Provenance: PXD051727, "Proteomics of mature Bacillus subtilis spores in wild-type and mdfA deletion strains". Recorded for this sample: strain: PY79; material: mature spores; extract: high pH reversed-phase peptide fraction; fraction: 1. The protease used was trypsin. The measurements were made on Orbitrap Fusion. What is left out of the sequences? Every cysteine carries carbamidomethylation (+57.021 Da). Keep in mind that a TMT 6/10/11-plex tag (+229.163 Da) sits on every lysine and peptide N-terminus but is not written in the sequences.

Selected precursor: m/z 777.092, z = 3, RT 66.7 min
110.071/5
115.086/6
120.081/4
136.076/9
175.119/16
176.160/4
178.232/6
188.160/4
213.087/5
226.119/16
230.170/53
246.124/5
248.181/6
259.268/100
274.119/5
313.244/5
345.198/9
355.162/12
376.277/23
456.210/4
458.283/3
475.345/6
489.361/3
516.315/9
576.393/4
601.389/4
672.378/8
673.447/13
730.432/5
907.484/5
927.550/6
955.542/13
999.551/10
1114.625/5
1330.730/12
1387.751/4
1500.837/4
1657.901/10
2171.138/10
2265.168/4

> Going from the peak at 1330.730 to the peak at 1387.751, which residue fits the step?
A residue mass of 57.021, that of glycine (G), matches the observed gap of 57.021.

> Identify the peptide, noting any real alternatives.
DIVN(deam)GKEN(deam)GLTPDIIDR [0.98]

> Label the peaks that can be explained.
y1+ = 175.12 | y4+ = 516.32 | y9+ = 999.55 | y13+ = 1657.90 | b1+ = 345.20 | b2+ = 458.28 | b4+ = 672.38 | b8+ = 1330.73 | b9+ = 1387.75 | b10+ = 1500.84 | b13++ = 907.48 | tag ion = 230.17

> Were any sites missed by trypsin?
1; cleavage was missed after K6.

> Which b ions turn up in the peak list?
b1, b2, b4, b8, b9, b10 and b13.

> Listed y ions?
y1, y4, y9 and y13.